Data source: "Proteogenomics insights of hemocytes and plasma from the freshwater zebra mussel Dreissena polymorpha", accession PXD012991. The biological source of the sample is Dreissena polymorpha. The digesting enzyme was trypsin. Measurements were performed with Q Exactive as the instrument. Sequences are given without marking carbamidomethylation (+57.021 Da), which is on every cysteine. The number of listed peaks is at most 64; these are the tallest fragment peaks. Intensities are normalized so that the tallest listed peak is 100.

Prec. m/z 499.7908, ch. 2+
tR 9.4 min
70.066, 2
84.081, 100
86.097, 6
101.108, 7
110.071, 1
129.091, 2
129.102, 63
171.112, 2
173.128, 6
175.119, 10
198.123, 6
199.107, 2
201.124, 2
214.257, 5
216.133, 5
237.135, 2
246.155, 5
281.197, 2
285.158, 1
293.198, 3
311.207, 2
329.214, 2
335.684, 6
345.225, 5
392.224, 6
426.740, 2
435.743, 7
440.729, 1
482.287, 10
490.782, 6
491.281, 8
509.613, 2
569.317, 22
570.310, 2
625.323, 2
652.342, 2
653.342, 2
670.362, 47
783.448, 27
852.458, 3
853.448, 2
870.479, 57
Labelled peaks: 84.081 = imm(K-17); 870.479 = y8; 670.362 = y6; 783.448 = y7; 569.317 = y5; 482.287 = y4; 175.119 = y1; 491.281 = prec-17^2; 101.108 = a1; 435.743 = y8^2; 86.097 = imm(L/I); 490.782 = prec-18^2; 173.128 = int SI-28; 198.123 = b2-18; 392.224 = y7^2; 335.684 = y6^2; 345.225 = y3; 216.133 = b2; 246.155 = y2; 852.458 = y8-18; 199.107 = b2-17; 201.124 = int SI; 853.448 = y8-17; 653.342 = y6-17; 426.740 = y8-18^2; 311.207 = b3-18; 171.112 = int VA; 652.342 = y6-18; 237.135 = int HV; 329.214 = b3; 285.158 = y5^2; 110.071 = imm(H)
Hits:
* KSITSHVAR | secure, 99%
Modifications: none
Calculated mass: 997.5669 Da
Error: +0.2 ppm
Explained intensity: 82%
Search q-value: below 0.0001
Protein match: Dyp-type peroxidase C-terminal domain-containing protein (DPMN_065845, A0A9D4BSD4)
Position in protein: 289-297
Order not fixed by the main ion series: none